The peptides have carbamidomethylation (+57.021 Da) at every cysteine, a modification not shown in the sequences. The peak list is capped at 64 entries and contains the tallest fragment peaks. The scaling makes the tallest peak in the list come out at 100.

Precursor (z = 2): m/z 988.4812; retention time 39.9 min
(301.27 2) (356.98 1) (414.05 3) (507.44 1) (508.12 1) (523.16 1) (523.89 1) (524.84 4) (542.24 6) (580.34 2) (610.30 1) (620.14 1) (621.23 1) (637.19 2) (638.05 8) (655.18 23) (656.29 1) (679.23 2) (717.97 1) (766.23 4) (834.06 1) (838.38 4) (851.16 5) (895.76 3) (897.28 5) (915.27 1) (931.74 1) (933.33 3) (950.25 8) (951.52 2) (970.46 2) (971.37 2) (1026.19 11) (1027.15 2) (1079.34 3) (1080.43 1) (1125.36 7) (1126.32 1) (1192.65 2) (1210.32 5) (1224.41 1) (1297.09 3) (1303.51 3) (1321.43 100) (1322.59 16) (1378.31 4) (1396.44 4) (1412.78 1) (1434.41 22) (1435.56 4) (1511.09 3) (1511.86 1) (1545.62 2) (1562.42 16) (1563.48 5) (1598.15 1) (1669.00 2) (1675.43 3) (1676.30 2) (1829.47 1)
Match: NADIQLPVVEMSVDSACK, probability 0.99
Molecular formula: C82H138N22O30S2 | Bonds covered: 10 of 17 | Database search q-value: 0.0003 | Source protein: Methylmalonyl-CoA mutase (Amuc_1984, B2UNS9)
Ions assigned:
414.05  b4
524.84  b5-NH3
542.24  b5
637.19  b6-H2O
638.05  b6-NH3
655.18  b6
656.29  b6 iso1
766.23  y7
838.38  y15++
851.16  b8
895.76  y16++
897.28  y8
933.33  b9-NH3
950.25  b9
1026.19  y9
1027.15  y9 iso1
1079.34  b10
1080.43  b10 iso1
1125.36  y10
1126.32  y10 iso1
1210.32  b11
1303.51  y12-H2O
1321.43  y12
1322.59  y12 iso1
1378.31  b13-H2O
1396.44  b13
1434.41  y13
1435.56  y13 iso1
1562.42  y14
1563.48  y14 iso1
1675.43  y15
1676.30  y15 iso1

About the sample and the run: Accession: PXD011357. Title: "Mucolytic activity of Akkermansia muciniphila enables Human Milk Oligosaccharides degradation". The sample originates from Akkermansia muciniphila ATCC BAA-835. Proteolysis was carried out with trypsin. Instrument: LTQ Orbitrap (fragmentation by CID). Low-resolution MS/MS; allow 0.5 m/z on fragment masses.